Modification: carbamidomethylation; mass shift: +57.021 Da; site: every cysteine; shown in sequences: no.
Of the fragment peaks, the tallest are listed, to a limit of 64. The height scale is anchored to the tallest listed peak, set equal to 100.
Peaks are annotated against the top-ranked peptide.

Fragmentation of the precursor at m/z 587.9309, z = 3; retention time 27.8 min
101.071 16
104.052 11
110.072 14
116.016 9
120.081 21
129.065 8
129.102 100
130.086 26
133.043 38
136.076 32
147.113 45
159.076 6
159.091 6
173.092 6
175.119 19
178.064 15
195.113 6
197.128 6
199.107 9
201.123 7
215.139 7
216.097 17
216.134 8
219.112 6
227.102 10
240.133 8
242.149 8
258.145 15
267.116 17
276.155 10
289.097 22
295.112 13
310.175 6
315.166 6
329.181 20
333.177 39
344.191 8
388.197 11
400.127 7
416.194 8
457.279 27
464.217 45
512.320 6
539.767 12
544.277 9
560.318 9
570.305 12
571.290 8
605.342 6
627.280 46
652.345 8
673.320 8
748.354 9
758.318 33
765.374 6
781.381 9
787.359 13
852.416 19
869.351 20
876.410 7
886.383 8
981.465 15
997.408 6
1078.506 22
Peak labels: 147.11 -> y1 +K | 276.16 -> y2 +E | 333.18 -> y3 +G | 464.22 -> y4 +M | 627.28 -> y5 +Y | 758.32 -> y6 +M | 886.38 -> y7 +Q | 216.13 -> b2 +KS | 344.19 -> b3 +Q | 457.28 -> b4 +L | 748.35 -> b6 +MC | 876.41 -> b7 +Q | 129.10 -> y1-H2O | 130.09 -> y1-NH3 | 258.15 -> y2-H2O | 315.17 -> y3-H2O | 869.35 -> y7-NH3 | 997.41 -> y8-NH3 | 199.11 -> b2-NH3 | 570.31 -> b5-H2O | 571.29 -> b5-NH3 | 216.10 -> int. SQ | 242.15 -> int. QL | 267.12 -> int. MY-CO | 289.10 -> int. CQ | 295.11 -> int. MY | 329.18 -> int. SQL | 101.07 -> Imm-Q | 104.05 -> Imm-M | 133.04 -> Imm-C(cam) | 136.08 -> Imm-Y
Putative IDs:
- KSQLMCQQMYMGEK, probability 99%
Mods: only the fixed ones
Chemical formula: C72H120N20O23S4
Theoretical neutral mass: 1760.7718 Da
Share of listed intensity explained: 67%
Bond coverage: 11 of 13
Observed mass: 1760.771 Da
Order not shown by the fragments: K1-S2, M5-C6

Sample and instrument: Sample conditions: run type: standard. Method used for fragmentation: HCD. Sample: chemically synthesised peptides.